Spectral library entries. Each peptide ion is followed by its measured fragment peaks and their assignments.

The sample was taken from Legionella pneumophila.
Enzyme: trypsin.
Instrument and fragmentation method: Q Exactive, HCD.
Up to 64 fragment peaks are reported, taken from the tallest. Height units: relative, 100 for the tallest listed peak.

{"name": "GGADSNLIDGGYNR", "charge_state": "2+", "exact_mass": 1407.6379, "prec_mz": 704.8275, "msms": [[108.771, 3.8], [115.508, 4.2], [121.971, 4.1], [129.103, 6.3], [141.066, 5.2], [147.611, 4.3], [148.379, 4.6], [149.019, 4.5], [149.041, 4.1], [149.694, 4.2], [150.108, 3.9], [153.430, 4.1], [175.119, 5.7, "y1"], [179.125, 4.0], [184.482, 4.1], [186.088, 8.4, "b3"], [214.495, 22.4], [214.501, 52.1], [232.888, 4.6], [268.390, 4.8], [301.114, 10.3, "b4"], [302.364, 65.1], [317.110, 5.1, "internal-DSN"], [370.136, 3.9, "b5-H2O"], [388.146, 5.4, "b5"], [397.726, 4.4], [446.635, 4.1], [467.152, 8.1], [469.396, 4.4], [485.163, 16.7, "b6-NH3"], [566.269, 52.6, "y5"], [580.236, 6.5], [598.248, 14.5, "b7-NH3"], [615.273, 6.9, "b7"], [681.295, 74.4, "y6"], [711.333, 5.1, "b8-NH3"], [736.262, 4.9], [736.318, 4.5], [794.380, 100.0, "y7"], [907.464, 26.7, "y8"], [1010.229, 5.2], [1021.506, 18.7, "y9"], [1023.338, 4.5], [1027.427, 4.4], [1077.642, 5.2], [1108.538, 16.4, "y10"], [1415.183, 4.3]]}
Confidence: very strong, 99%

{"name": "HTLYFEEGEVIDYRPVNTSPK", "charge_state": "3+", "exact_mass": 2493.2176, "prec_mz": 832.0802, "msms": [[110.072, 86.5, "imm(H)"], [120.081, 9.0, "imm(F)"], [123.081, 4.1], [129.102, 15.0, "y1-H2O"], [136.076, 12.2, "imm(Y)"], [147.113, 9.8, "y1"], [148.935, 2.3], [156.077, 3.5], [166.097, 3.3], [174.221, 2.5], [182.081, 3.0], [195.088, 13.9], [211.119, 9.6, "a2"], [215.139, 3.7, "internal-TL"], [221.104, 3.6, "b2-H2O"], [225.123, 2.4], [226.155, 15.0, "y2-H2O"], [239.095, 2.6], [239.114, 70.7, "b2"], [244.166, 50.6, "y2"], [249.098, 2.8], [277.155, 2.6, "internal-LY"], [290.161, 12.3], [302.355, 7.5], [302.365, 100.0], [308.172, 4.0], [310.917, 2.5], [316.177, 4.0], [331.197, 8.4, "y3"], [348.167, 2.7], [352.198, 10.8, "b3"], [355.070, 2.5], [432.245, 3.3, "y4"], [515.262, 4.4, "b4"], [531.290, 22.9, "y9(2+)"], [575.840, 2.4], [631.330, 2.4], [650.078, 2.5], [662.329, 4.4, "b5"], [704.803, 4.7], [704.839, 5.7], [742.410, 4.3, "y7"], [818.414, 5.2], [826.078, 15.7, "parent-H2O(3+)"], [916.955, 4.5, "y16(2+)"], [952.601, 3.5], [990.489, 5.0, "y17(2+)"], [990.991, 10.8, "y17(2+) iso1"], [1061.574, 19.5, "y9"], [1072.025, 4.2, "y18(2+)"], [1072.523, 9.7, "y18(2+) iso1"], [1106.477, 9.0, "b9"], [1118.034, 3.8], [1128.563, 17.4, "y19(2+)"], [1176.603, 4.9, "y10"], [1179.082, 4.2, "y20(2+)"], [1289.684, 3.5, "y11"], [1305.291, 2.7], [1415.646, 3.3, "b12-H2O"], [1434.655, 3.8], [1801.890, 2.6], [1824.438, 2.5], [2204.462, 2.6], [2461.240, 2.6]]}
Confidence: very strong, 99%

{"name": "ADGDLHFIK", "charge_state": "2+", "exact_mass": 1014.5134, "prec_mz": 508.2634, "msms": [[101.072, 15.5], [110.072, 75.1, "imm(H)"], [115.087, 21.4], [120.081, 66.7, "imm(F)"], [129.102, 86.3, "y1-H2O"], [130.086, 62.7, "y1-NH3"], [136.076, 52.8], [141.066, 100.0], [143.118, 13.9], [147.113, 94.8, "y1"], [157.134, 10.8], [159.076, 82.9, "a2"], [166.086, 64.8], [174.055, 10.8], [175.119, 11.4], [182.081, 19.9], [185.165, 11.3], [186.124, 13.5], [187.071, 82.4, "b2"], [199.180, 12.3], [201.123, 59.4, "internal-DL-CO"], [213.227, 29.5], [213.235, 18.2], [213.241, 23.8], [213.246, 15.7], [215.139, 12.7], [226.082, 11.4, "b3-H2O"], [229.118, 11.3, "internal-DL"], [237.123, 20.2], [244.093, 26.4, "b3"], [251.103, 20.3], [251.150, 29.1, "internal-LH"], [260.197, 25.2, "y2"], [285.135, 19.3, "internal-HF"], [288.083, 13.4, "internal-DGD"], [302.366, 37.1], [325.151, 11.7], [343.161, 15.1], [359.120, 13.9, "b4"], [398.218, 24.3, "internal-LHF"], [407.265, 45.2, "y3"], [415.232, 26.1, "y7(2+)"], [423.199, 15.8, "internal-GDLH"], [472.745, 17.5, "y8(2+)"], [490.230, 13.4], [544.324, 39.7, "y4"], [567.252, 18.2], [570.267, 28.0], [580.345, 12.4], [581.348, 12.5], [609.263, 18.1, "b6"], [657.408, 47.6, "y5"], [681.296, 57.7], [683.352, 29.7], [685.293, 11.0], [738.321, 11.3, "b7-H2O"], [756.332, 16.9, "b7"], [766.374, 10.5], [772.435, 12.4, "y6"], [780.364, 22.0], [798.377, 12.9], [829.457, 74.8, "y7"], [869.416, 12.6, "b8"], [944.485, 38.7, "y8"]]}
Confidence: very strong, 99%

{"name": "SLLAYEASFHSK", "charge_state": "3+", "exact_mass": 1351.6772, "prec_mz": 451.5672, "msms": [[102.055, 2.2, "imm(E)"], [109.066, 1.5], [110.072, 11.6, "imm(H)"], [114.061, 1.7], [116.071, 3.4], [120.081, 11.4, "imm(F)"], [122.954, 1.9], [128.107, 3.2], [129.066, 2.3], [129.102, 11.2, "y1-H2O"], [130.086, 1.6, "y1-NH3"], [136.076, 43.5, "imm(Y)"], [146.277, 1.6], [157.134, 19.1, "internal-LA-CO"], [166.442, 1.5], [171.059, 1.9], [173.129, 100.0, "a2"], [175.119, 2.9], [185.129, 9.4, "internal-LA"], [189.069, 2.8], [199.180, 3.2], [201.123, 28.4, "b2"], [207.113, 16.5, "internal-AY-CO"], [209.115, 2.0], [214.518, 15.7], [214.525, 11.0], [214.529, 2.6], [215.139, 2.7], [234.145, 3.2, "y2"], [235.108, 6.4, "internal-AY"], [257.432, 1.6], [265.118, 11.8, "internal-YE-CO"], [272.171, 2.0], [279.568, 1.8], [293.113, 11.7, "internal-YE"], [302.360, 16.6], [306.145, 2.1, "internal-ASF"], [314.207, 2.9, "b3"], [348.191, 2.5, "internal-LAY"], [364.150, 2.7, "internal-AYE"], [371.203, 6.0, "y3"], [372.457, 1.9], [432.918, 1.9], [443.204, 2.7, "internal-ASFH"], [453.597, 1.9], [484.727, 1.8, "y8(2+)"], [518.273, 3.8, "y4"], [520.245, 3.5, "y9(2+)"], [605.305, 10.1, "y5"], [646.705, 1.9], [658.328, 2.8, "y6-H2O"], [676.342, 28.3, "y6"], [705.241, 1.9], [729.774, 2.1], [735.612, 1.8], [782.396, 2.2], [787.373, 3.7, "y7-H2O"], [805.384, 21.9, "y7"], [914.607, 1.7], [968.447, 13.2, "y8"], [1039.483, 7.4, "y9"], [1205.696, 1.7], [1212.753, 1.9], [1298.451, 1.8]]}
Confidence: very strong, 99%